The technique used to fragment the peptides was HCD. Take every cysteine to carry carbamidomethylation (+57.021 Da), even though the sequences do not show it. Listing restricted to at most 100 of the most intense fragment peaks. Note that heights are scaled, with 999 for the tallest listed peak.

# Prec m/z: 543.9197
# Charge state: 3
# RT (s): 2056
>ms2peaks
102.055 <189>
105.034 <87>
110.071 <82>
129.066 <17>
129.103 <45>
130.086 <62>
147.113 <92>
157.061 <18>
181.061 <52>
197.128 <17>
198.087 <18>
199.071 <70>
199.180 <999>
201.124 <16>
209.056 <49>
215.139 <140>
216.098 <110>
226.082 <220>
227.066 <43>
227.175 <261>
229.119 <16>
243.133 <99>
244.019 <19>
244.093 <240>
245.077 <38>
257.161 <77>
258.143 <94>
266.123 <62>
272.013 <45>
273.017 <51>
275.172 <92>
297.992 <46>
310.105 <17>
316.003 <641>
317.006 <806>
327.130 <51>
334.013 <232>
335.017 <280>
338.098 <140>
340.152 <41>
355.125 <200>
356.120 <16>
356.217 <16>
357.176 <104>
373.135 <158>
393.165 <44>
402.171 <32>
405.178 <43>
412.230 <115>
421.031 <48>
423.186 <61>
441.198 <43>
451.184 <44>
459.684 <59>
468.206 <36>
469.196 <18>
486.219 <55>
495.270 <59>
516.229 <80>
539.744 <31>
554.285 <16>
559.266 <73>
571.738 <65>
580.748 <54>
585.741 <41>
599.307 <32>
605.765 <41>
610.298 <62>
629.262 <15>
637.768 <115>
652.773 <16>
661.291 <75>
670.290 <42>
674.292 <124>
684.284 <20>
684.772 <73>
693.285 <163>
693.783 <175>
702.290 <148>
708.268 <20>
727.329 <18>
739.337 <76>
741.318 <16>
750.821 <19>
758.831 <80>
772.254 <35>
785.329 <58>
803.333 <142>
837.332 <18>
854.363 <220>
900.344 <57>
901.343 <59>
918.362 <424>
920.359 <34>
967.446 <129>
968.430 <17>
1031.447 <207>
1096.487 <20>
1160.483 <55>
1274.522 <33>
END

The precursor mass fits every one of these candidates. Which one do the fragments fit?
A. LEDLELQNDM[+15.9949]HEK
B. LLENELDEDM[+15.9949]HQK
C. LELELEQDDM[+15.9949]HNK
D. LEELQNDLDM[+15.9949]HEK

B: LLENELDEDM[+15.9949]HQK. Match counts for b and y ions: 3 for A, 20 for B, 6 for C and 3 for D.

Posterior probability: 99%
Assigned peaks:
m/z 199.180: a2
m/z 918.362: y7
m/z 227.175: b2
m/z 244.093: int. EN
m/z 226.082: int. EN-18
m/z 854.363: y7-64
m/z 1031.447: y8
m/z 355.125: int. ENE-18
m/z 102.055: imm(E)
m/z 693.783: y11-17^2+
m/z 693.285: y11-18^2+
m/z 373.135: int. ENE
m/z 702.290: y11^2+
m/z 803.333: y6
m/z 215.139: int. LE-28
m/z 967.446: y8-64
m/z 674.292: y5
m/z 637.768: y10^2+
m/z 412.230: y3
m/z 216.098: int. EN-28
m/z 357.176: int. LEN
m/z 243.133: int. LE
m/z 258.143: y2-17
m/z 147.113: y1
m/z 275.172: y2
m/z 110.071: imm(H)
m/z 516.229: y8^2+
m/z 758.831: y12^2+
m/z 257.161: y2-18
m/z 739.337: y6-64
m/z 559.266: y4
m/z 571.738: y9-18^2+
m/z 610.298: y5-64
m/z 266.123: int. HQ
m/z 130.086: y1-17
m/z 901.343: y7-17
m/z 459.684: y7^2+
m/z 495.270: y4-64
m/z 785.329: y6-18
m/z 900.344: y7-18
m/z 486.219: int. LENE
m/z 1160.483: y9
m/z 580.748: y9^2+
m/z 129.103: y1-18
m/z 393.165: y6-18^2+
m/z 227.066: int. DE-18
m/z 670.290: y11-64^2+
m/z 245.077: int. DE
m/z 1274.522: y10
m/z 402.171: y6^2+
m/z 599.307: b5
m/z 1096.487: y9-64
m/z 201.124: int. LD-28
m/z 356.217: b3
m/z 229.119: int. LD
m/z 629.262: y10-17^2+